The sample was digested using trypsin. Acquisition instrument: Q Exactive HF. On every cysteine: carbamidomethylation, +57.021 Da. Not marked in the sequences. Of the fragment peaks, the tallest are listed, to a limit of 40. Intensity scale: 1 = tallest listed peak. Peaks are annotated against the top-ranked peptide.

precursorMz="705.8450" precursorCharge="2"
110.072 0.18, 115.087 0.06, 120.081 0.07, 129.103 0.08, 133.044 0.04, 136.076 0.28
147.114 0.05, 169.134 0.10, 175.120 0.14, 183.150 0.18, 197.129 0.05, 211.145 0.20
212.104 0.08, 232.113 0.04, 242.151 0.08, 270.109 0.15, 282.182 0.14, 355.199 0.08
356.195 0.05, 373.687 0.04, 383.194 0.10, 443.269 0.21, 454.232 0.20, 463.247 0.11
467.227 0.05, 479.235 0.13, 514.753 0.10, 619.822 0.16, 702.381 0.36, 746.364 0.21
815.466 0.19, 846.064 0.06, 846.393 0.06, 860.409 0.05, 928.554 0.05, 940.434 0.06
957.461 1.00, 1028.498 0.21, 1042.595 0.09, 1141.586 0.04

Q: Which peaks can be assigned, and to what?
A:
175.120  y1+
463.247  y3+
746.364  y6+
373.687  y6++
860.409  y7+
957.461  y8+
479.235  y8++
1028.498  y9+
514.753  y9++
1141.586  y10+
619.822  y11++
270.109  b3+
383.194  b4+
454.232  b5+
940.434  y8-NH3+
355.199  a4+
183.150  internal-PL-CO
211.145  internal-PL
212.104  internal-PN
282.182  internal-PLA
133.044  imm C(cam)

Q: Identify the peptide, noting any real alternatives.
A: GDPLAPNPADKCR
Match confidence: firm

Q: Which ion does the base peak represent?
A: Peak m/z 957.461 -> y8+: the last 8 residues (PNPADKCR), charge 1+.

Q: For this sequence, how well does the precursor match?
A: The computed m/z is 705.8434; the error is therefore +2.3 ppm.

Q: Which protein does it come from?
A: Laminin subunit gamma-2 (LAMC2, Q13753), residues 559 to 571.

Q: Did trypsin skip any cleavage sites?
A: 1 altogether: after K11.